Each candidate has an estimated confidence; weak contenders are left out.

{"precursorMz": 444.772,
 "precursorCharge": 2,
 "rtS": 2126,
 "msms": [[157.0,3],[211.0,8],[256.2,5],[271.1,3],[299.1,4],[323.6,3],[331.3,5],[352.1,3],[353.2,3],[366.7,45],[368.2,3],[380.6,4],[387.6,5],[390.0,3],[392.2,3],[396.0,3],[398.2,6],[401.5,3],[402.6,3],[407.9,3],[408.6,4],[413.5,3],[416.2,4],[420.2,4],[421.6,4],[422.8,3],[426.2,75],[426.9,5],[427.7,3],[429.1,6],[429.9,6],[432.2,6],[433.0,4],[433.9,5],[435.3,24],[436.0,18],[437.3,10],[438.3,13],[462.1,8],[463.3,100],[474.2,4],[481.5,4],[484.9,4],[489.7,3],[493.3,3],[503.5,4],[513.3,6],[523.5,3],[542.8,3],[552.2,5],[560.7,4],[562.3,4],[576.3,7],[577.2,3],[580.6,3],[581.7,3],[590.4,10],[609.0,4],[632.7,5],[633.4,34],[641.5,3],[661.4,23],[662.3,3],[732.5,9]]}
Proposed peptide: GVVGLPGQR(+6)
Estimated probability: 99%
Elemental formula: C32[13C]6H67N13O11 | Intensity explained: 52% | Cleavages seen: 4 of 8 | Observed mass: 887.529 Da | Residues the ladder does not order: G1-V2, P6-R9
Matched peaks: {"256.2": "b(3)", "366.7": "y(7)(2+)", "426.2": "b(5)", "436.0": "precursor-H2O(2+)", "463.3": "y(4)", "576.3": "y(5)", "577.2": "y(5) iso1", "633.4": "y(6)", "732.5": "y(7)"}

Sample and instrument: Species of origin: Mus musculus. Sample conditions: strain: TtT/GF; material: cultured cells; silac mix: vehicle (light) and TGFβ (heavy); fraction: fraction 24. The digest was prepared with trypsin. The experiment used LTQ Orbitrap as its mass spectrometer. Fragment m/z values are accurate only to about 0.5.